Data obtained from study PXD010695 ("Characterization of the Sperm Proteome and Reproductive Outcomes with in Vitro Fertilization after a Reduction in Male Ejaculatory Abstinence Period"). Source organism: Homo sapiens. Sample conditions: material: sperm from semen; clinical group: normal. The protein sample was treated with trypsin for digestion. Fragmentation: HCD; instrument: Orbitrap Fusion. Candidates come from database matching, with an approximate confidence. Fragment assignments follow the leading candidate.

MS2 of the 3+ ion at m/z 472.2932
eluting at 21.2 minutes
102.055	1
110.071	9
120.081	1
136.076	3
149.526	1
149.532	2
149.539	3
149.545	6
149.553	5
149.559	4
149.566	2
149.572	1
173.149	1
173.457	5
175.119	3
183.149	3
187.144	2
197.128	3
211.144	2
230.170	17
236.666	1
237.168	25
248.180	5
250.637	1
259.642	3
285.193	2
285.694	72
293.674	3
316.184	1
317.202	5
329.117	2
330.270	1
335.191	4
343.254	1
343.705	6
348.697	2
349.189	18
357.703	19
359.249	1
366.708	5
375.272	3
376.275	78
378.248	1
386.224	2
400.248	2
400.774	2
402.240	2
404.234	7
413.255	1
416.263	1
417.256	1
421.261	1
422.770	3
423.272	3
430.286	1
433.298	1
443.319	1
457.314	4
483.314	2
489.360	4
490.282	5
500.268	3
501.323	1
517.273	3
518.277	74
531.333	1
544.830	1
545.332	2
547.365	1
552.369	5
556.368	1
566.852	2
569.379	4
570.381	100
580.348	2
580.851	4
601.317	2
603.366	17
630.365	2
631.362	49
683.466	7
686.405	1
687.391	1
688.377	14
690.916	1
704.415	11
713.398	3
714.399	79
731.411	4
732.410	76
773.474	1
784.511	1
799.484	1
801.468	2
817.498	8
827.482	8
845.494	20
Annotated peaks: y1 (376.275); y2 2+ (237.168); y3 (570.381); y3 2+ (285.694); y4 (683.466); y5 (784.511); b1 (317.202); b2 (404.234); b3 (518.277); b4 (631.362); b5 (732.410); b6 (845.494); y1-NH3 (359.249); y3-H2O (552.369); b2-H2O (386.224); b3-H2O (500.268); b5-H2O (714.399); b6-H2O (827.482); a3 (490.282); a4 (603.366); a5 (704.415); a6 (817.498); int(LP-CO) (183.149); int(LP) (211.144); intact tag (230.170)
Top hit: [+229.1629]-SSNLTLPPK[+229.1629] - near certain, 99%
Modified residues: a TMT 6/10/11-plex tag on the N-terminus and a TMT 6/10/11-plex tag on K9
Precursor error: -1.4 ppm
Explained intensity: 76%
Bond coverage: 8 of 8
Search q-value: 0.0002
From protein: Tripeptidyl-peptidase 2 (TPP2, P29144)
Protein's organism: Homo sapiens
Observed mass: 1413.858 Da
Order taken from the database: none